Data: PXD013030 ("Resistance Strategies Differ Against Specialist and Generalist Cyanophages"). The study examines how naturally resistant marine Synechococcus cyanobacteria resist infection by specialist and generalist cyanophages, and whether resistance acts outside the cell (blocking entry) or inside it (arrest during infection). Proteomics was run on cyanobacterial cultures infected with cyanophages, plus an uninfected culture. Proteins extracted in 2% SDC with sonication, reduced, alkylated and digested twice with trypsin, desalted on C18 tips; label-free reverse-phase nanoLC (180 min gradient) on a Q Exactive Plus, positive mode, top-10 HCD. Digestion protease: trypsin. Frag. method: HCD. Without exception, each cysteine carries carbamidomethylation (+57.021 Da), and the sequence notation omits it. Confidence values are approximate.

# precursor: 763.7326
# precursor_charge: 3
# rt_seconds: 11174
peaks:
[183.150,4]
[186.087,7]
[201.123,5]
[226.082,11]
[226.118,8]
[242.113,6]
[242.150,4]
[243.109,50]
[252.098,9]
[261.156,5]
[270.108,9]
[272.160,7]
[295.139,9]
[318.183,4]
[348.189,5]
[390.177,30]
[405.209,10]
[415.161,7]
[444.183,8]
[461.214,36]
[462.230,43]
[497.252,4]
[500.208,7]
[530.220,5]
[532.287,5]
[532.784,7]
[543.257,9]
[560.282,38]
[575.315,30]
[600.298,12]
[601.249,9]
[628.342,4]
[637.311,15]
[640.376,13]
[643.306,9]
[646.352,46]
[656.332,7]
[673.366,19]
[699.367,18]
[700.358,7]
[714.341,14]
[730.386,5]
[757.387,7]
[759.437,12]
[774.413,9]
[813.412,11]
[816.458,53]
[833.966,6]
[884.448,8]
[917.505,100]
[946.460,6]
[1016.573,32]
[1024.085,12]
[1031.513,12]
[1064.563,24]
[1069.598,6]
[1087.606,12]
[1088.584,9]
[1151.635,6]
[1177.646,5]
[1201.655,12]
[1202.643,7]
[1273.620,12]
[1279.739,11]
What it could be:
1) NQFAVLTN(+0.98)GAANAVTGIALGGSNK, 0.95
Molecular formula: C98H161N29O34
Theoretical neutral mass: 2288.1761 Da
Error: -0.0 ppm
Explained intensity: 68%
Bond coverage: 19 of 23
Residues whose order the peaks leave open: N1-Q2, N8-G9, N23-K24
Peak labels:
186.087 int(AN)
201.123 int(VT)
226.082 b2-NH3
242.150 int(GIA)
243.109 b2
261.156 y2
272.160 int(AVT)
318.183 int(FAV)
348.189 y3
390.177 b3
405.209 y4
444.183 b4-NH3
461.214 b4
462.230 y5
532.287 a5
543.257 b5-NH3
560.282 b5
575.315 y6
628.342 y7-H2O
646.352 y7
673.366 b6
757.387 b7-NH3
759.437 y8
774.413 b7
816.458 y9
917.505 y10
946.460 b9
1016.573 y11
1069.598 y12-H2O
1087.606 y12
1201.655 y13
1273.620 b13